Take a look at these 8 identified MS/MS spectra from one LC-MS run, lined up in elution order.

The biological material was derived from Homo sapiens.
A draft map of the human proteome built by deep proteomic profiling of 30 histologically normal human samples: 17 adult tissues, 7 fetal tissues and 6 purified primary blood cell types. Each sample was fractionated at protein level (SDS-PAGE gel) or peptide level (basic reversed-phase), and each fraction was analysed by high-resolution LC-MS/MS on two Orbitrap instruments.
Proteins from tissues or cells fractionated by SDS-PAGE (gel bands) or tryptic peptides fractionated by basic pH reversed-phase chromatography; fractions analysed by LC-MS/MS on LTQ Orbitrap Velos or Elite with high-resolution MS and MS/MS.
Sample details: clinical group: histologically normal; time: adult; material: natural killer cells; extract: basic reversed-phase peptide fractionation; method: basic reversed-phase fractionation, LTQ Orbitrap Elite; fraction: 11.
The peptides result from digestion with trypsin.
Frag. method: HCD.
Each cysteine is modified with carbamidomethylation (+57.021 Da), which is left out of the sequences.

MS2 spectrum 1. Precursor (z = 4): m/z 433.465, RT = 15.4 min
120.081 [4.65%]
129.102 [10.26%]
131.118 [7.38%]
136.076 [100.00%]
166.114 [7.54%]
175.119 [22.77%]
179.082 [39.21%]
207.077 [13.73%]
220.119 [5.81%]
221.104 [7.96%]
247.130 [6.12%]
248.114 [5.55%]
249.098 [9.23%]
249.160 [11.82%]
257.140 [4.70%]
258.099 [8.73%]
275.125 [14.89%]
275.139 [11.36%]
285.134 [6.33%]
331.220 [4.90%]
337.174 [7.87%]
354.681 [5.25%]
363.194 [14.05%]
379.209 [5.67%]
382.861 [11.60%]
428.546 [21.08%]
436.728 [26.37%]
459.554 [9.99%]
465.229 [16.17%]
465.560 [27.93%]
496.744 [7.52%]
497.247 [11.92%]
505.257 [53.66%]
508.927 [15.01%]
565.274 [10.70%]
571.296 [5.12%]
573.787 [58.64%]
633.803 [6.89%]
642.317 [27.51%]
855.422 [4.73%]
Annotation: 136.076 imm(Y) | 573.787 y8++ | 505.257 y7++ | 179.082 a1 | 642.317 y9++ | 436.728 y6++ | 175.119 y1 | 428.546 y9+++ | 508.927 y11+++ | 275.125 internal-HH | 363.194 y5++ | 207.077 b1 | 382.861 y8+++ | 565.274 y8-NH3++ | 337.174 y7+++ | 166.114 y2++ | 496.744 y7-NH3++ | 633.803 y9-NH3++ | 285.134 internal-HF | 247.130 internal-HH-CO | 379.209 internal-LQH | 354.681 y5-NH3++ | 571.296 y4-NH3 | 331.220 y2 | 855.422 y6-NH3 | 257.140 internal-HF-CO | 120.081 imm(F)
Assignment: [Carbamyl]-YLQHHHFHQERR
Match confidence: 0.99
Matched intensity: 78%; Cleavages seen: 8 of 11; Protein: GRB2-related adapter protein 2 (GRAP2, O75791); Measured neutral mass: 1729.831 Da

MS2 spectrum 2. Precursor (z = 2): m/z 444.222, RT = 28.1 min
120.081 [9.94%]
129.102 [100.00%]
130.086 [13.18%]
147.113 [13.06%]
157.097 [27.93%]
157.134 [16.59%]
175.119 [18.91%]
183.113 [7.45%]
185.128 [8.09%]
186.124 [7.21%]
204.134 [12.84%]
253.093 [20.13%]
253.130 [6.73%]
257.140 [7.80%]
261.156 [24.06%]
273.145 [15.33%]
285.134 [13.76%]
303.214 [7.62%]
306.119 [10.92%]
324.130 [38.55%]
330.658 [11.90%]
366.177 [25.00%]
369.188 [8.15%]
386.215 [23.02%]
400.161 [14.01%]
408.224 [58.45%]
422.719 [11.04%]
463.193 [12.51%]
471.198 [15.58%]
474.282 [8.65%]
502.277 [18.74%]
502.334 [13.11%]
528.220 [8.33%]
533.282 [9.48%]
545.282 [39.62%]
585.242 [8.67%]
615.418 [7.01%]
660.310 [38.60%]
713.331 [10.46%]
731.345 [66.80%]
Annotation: 129.102 a1 | 731.345 y7 | 408.224 y4 | 545.282 y5 | 660.310 y6 | 324.130 internal-ADH | 157.097 b1 | 366.177 y7++ | 261.156 y3 | 253.093 internal-DH | 471.198 internal-ADHF | 273.145 y5++ | 400.161 internal-DHF | 285.134 internal-HF | 130.086 y1-NH3 | 147.113 y1 | 204.134 y2 | 330.658 y6++ | 713.331 y7-H2O | 120.081 imm(F) | 257.140 internal-HF-CO | 186.124 y2-H2O
Assignment: [Carbamyl]-LADHFGGK
Match confidence: 0.99
Matched intensity: 74%; Cleavages seen: 7 of 7; Measured neutral mass: 886.429 Da

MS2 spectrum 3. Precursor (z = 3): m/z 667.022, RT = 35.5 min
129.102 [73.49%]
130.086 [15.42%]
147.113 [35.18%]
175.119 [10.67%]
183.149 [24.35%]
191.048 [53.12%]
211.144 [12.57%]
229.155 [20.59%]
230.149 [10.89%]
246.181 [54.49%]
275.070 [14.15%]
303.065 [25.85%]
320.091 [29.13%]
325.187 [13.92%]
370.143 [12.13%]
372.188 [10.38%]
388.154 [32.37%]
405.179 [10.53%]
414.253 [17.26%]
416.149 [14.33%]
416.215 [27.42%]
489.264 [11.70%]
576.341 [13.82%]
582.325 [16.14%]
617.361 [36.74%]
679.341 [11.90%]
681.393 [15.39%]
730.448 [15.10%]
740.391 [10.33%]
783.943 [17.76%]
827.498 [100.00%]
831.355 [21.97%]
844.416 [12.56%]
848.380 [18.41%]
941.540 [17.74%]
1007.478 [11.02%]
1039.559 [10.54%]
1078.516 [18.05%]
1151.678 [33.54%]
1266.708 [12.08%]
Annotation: 827.498 y7 | 129.102 y1-H2O | 246.181 y2 | 191.048 b1 | 617.361 y5 | 147.113 y1 | 1151.678 y10 | 320.091 b2 | 416.215 internal-ATKD | 183.149 internal-PL-CO | 831.355 b7-NH3 | 229.155 y2-NH3 | 848.380 b7 | 783.943 y14++ | 941.540 y8 | 414.253 y7++ | 582.325 internal-PIKQD | 130.086 y1-NH3 | 681.393 internal-PIKQDV | 730.448 y6 | 325.187 internal-PLN | 576.341 y10++ | 211.144 internal-PL | 1266.708 y11 | 489.264 y4 | 230.149 internal-TK | 405.179 a3 | 372.188 internal-KQD
Assignment: [Carbamyl]-M[Oxidation]EIATKDPLNPIKQDVK
Match confidence: 0.99
Matched intensity: 80%; Cleavages seen: 12 of 16; Protein: Inorganic pyrophosphatase (PPA1, Q15181); Measured neutral mass: 1998.044 Da

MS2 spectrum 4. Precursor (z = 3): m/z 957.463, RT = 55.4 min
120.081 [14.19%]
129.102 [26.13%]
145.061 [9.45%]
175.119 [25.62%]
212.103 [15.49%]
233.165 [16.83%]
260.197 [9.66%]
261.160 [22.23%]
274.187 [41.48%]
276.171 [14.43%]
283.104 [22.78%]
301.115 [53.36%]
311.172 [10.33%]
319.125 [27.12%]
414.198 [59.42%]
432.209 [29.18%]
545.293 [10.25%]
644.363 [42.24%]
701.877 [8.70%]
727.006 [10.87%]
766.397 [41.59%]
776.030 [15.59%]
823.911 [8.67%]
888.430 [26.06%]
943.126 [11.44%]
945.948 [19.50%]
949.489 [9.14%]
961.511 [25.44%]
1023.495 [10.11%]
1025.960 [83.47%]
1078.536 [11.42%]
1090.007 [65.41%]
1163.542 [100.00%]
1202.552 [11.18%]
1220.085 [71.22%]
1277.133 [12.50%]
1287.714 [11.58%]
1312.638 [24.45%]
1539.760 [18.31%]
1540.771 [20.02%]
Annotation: 1163.542 y19++ | 1025.960 y17++ | 1220.085 y20++ | 1090.007 y18++ | 414.198 b4-H2O | 301.115 b3-H2O | 644.363 y11++ | 766.397 y13++ | 274.187 y2 | 432.209 b4 | 319.125 b3 | 888.430 y15++ | 175.119 y1 | 961.511 y8 | 261.160 internal-IF | 945.948 y16++ | 233.165 internal-IF-CO | 276.171 internal-FK | 120.081 imm(F) | 1287.714 y11 | 545.293 b5 | 145.061 b1 | 701.877 y12++ | 823.911 y14++
Assignment: [Carbamyl]-TSSIIFKCDEDEDIGRPQVFSEVR
Match confidence: 0.99
Matched intensity: 78%; Cleavages seen: 15 of 23; Protein: Cation-independent mannose-6-phosphate receptor (IGF2R, P11717); Measured neutral mass: 2869.367 Da

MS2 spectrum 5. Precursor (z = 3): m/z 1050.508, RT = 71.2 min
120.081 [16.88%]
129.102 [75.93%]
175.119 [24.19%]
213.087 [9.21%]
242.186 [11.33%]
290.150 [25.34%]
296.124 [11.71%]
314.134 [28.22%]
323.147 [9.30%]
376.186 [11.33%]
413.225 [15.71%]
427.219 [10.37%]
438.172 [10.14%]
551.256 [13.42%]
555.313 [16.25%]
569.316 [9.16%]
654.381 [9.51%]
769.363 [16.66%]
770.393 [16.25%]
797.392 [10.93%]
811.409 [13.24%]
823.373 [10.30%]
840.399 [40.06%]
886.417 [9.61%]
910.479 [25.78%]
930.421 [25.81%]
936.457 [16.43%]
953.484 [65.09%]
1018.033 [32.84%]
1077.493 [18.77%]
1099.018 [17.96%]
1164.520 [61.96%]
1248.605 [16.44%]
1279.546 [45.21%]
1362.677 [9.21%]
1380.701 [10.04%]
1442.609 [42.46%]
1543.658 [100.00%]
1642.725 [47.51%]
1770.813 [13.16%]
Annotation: 1543.658 y13 | 953.484 b8 | 1164.520 y10 | 1642.725 y14 | 1279.546 y11 | 1442.609 y12 | 840.399 b7 | 314.134 internal-PDT | 930.421 y8 | 290.150 b2 | 175.119 y1 | 1077.493 y9 | 1099.018 y19++ | 120.081 imm(F) | 769.363 b6 | 1248.605 b11-H2O | 936.457 b8-NH3 | 555.313 internal-PDTLK | 770.393 y7 | 413.225 y3 | 1770.813 y15 | 296.124 internal-PDT-H2O | 242.186 internal-LK | 376.186 internal-FLD | 427.219 internal-LPDT | 823.373 b7-NH3 | 438.172 internal-DHNA | 654.381 internal-PDTLKV | 323.147 internal-HNA | 213.087 internal-PD | 1362.677 b12-NH3 | 569.316 y5
Assignment: [Carbamyl]-VFLDHNALPDTLKVTYDSFCSNGVTHR
Match confidence: 0.99
Matched intensity: 80%; Cleavages seen: 16 of 26; Protein: Integrin beta-2 (ITGB2, P05107); Measured neutral mass: 3148.502 Da

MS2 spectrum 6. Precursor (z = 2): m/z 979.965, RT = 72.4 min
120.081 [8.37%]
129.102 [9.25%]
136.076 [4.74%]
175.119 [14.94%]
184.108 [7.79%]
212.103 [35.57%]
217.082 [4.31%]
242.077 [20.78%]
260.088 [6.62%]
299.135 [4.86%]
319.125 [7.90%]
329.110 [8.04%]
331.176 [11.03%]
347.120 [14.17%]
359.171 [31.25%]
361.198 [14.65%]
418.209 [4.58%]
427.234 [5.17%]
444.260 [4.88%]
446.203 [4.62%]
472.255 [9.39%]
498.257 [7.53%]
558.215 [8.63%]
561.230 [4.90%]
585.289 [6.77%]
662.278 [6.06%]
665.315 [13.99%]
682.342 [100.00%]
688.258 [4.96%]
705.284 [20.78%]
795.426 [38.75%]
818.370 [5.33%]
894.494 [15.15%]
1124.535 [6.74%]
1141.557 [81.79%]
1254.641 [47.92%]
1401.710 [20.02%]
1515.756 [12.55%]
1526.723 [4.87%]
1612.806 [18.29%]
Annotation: 682.342 y5 | 1141.557 y9 | 1254.641 y10 | 795.426 y6 | 212.103 internal-PN | 359.171 internal-PNF | 242.077 b2-H2O | 705.284 b6 | 1401.710 y11 | 1612.806 y13 | 894.494 y7 | 175.119 y1 | 361.198 y2 | 347.120 b3 | 665.315 y5-NH3 | 1515.756 y12 | 472.255 internal-PNFL | 558.215 b5 | 120.081 imm(F) | 329.110 b3-H2O | 319.125 a3 | 184.108 internal-PN-CO | 498.257 y3 | 585.289 y4 | 1124.535 y9-NH3 | 260.088 b2 | 818.370 b7 | 688.258 b6-NH3 | 299.135 internal-SPN | 446.203 internal-SPNF
Assignment: [Carbamyl]-TDSPNFLCSVLPSHWR
Match confidence: 0.99
Matched intensity: 91%; Cleavages seen: 13 of 15; Measured neutral mass: 1957.915 Da

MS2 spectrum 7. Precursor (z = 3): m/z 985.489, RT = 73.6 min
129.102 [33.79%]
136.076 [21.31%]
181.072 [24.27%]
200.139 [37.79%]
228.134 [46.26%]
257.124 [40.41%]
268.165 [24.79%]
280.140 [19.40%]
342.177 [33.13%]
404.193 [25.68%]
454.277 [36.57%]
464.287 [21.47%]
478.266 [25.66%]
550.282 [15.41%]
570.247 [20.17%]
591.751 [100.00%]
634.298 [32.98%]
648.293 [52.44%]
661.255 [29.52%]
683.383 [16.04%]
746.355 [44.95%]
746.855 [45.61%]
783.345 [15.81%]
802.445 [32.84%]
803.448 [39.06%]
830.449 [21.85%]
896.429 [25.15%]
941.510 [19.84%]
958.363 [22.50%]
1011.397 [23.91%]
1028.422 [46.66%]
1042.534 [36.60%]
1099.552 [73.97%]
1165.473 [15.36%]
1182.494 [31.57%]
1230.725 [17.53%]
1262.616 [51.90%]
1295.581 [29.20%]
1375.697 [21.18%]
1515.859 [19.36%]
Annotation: 1099.552 y10 | 1262.616 y11 | 1042.534 y9 | 454.277 y4 | 129.102 y1-H2O | 268.165 internal-PGL | 830.449 y7 | 136.076 imm(Y) | 1375.697 y12 | 683.383 y6 | 550.282 y10++
Assignment: [Acetyl]-HVFDHFSDPGLLTALYGPDFTQHLGK
Match confidence: 0.90
Matched intensity: 27%; Cleavages seen: 7 of 25; Protein: Tumor necrosis factor alpha-induced protein 8-like protein 2 (TNFAIP8L2, Q6P589); Measured neutral mass: 2953.445 Da

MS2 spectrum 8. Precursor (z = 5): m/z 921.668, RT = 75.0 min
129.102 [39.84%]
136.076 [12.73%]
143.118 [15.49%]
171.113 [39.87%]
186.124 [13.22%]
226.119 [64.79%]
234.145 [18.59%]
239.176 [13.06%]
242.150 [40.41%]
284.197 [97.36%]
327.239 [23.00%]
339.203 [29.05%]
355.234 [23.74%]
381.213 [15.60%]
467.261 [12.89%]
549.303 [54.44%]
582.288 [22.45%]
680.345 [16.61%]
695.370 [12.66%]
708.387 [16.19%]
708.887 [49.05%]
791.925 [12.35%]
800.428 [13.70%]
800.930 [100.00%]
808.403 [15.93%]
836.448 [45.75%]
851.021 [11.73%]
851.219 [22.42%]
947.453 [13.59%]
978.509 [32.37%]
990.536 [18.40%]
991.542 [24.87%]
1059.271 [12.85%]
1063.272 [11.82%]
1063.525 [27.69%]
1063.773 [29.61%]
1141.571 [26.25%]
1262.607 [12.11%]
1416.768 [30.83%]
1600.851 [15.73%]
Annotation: 284.197 b3 | 549.303 y5 | 242.150 internal-GLA | 171.113 b2 | 129.102 y1-H2O | 978.509 y9 | 339.203 internal-PQI | 1141.571 y10 | 355.234 b4 | 327.239 a4 | 582.288 internal-PQIQD | 234.145 y2 | 680.345 y6 | 808.403 y7 | 381.213 y3 | 143.118 a2 | 467.261 internal-PQIQ | 136.076 imm(Y) | 695.370 internal-PQIQDL
Assignment: LGLAPQIQDLYGKVDFTEEEINNM[Oxidation]KTELEKYGIQMPAFSK
Match confidence: 0.90
Matched intensity: 50%; Cleavages seen: 10 of 39; Protein: Ras GTPase-activating-like protein IQGAP1 (IQGAP1, P46940); Measured neutral mass: 4603.304 Da